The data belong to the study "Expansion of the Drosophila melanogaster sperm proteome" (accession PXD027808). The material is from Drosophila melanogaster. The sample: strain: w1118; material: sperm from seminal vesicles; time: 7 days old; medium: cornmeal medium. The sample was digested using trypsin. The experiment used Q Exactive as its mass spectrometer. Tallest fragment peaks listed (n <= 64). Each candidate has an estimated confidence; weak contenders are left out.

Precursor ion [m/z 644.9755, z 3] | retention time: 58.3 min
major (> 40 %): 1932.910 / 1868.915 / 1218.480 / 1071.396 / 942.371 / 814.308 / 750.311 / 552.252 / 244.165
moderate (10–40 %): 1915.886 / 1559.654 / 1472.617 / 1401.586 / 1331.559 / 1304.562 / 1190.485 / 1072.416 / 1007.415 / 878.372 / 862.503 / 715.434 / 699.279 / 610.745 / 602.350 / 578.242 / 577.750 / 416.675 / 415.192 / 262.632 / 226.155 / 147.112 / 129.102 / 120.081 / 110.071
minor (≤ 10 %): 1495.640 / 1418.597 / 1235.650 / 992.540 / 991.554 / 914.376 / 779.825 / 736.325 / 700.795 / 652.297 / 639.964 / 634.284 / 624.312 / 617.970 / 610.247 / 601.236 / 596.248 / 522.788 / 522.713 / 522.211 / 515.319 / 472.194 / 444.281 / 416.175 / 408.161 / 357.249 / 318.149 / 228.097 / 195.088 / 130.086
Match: REEHM(+15.99)DQEFISASLPK - 99%
Modifications: oxidation on M5; Formula: C82H129N23O29S; Monoisotopic mass: 1931.9047 Da; Error: -0.0 ppm; Intensity explained: 62%; Backbone bonds with an ion: 12 of 15; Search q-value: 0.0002; Protein: MIP05510p (CG12973, Q9VP43); Location: 251-266; Organism: Drosophila melanogaster; Neutral mass: 1931.905 Da; Residues whose order the peaks leave open: R1-E3, M5-D6
Explained peaks:
110.07	H immonium
120.08	F immonium
129.10	y1-H2O
130.09	y1-NH3
147.11	y1
226.16	y2-H2O
244.17	y2
357.25	y3
415.19	b3
444.28	y4
515.32	y5
552.25	b4
601.24	b9-NH3^2
602.35	y6
700.80	b11-H2O^2
715.43	y7
750.31	b6-CH4SO
779.83	b13-H2O^2
814.31	b6
862.50	y8
878.37	b7-CH4SO
914.38	a7
942.37	b7
1007.42	b8-CH4SO
1190.49	a9
1218.48	b9
1331.56	b10
1418.60	b11
1472.62	b12-NH3
1932.91	precursor